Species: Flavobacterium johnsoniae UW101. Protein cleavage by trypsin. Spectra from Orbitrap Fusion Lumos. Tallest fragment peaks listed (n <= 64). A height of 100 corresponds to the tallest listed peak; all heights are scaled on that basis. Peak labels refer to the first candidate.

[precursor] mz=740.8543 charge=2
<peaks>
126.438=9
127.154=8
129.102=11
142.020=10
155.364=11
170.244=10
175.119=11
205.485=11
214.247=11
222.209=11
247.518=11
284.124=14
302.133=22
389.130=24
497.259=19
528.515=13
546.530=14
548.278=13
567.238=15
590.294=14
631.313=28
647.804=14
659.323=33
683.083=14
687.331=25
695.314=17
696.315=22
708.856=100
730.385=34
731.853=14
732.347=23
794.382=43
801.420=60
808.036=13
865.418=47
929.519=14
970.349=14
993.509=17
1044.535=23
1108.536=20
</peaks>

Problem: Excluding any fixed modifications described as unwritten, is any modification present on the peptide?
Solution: The answer is yes: oxidation on M9.

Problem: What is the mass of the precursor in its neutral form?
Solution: The value is 1479.694 Da, the product of (m/z − 1.00728) and 2.

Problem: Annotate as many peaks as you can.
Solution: y1 = 175.119; y5 = 548.278; y6 = 695.314; y7 = 794.382; y8 = 865.418; y9 = 993.509; y9²⁺ = 497.259; y10 = 1108.536; y11²⁺ = 590.294; y12²⁺ = 647.804; b3 = 302.133; b7 = 687.331; y6-CH4SO = 631.313; y7-CH4SO = 730.385; y8-CH4SO = 801.420; y9-CH4SO = 929.519; y10-CH4SO = 1044.535; b3-H2O = 284.124; precursor-CH4SO²⁺ = 708.856; precursor-H2O²⁺ = 731.853; precursor-NH3²⁺ = 732.347; int(SDAD) = 389.130

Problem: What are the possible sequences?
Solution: VSDADKAVM(ox)SQSAR
P(correct): 0.99

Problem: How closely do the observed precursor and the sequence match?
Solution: Theoretical m/z 740.8567; mass error -3.2 ppm.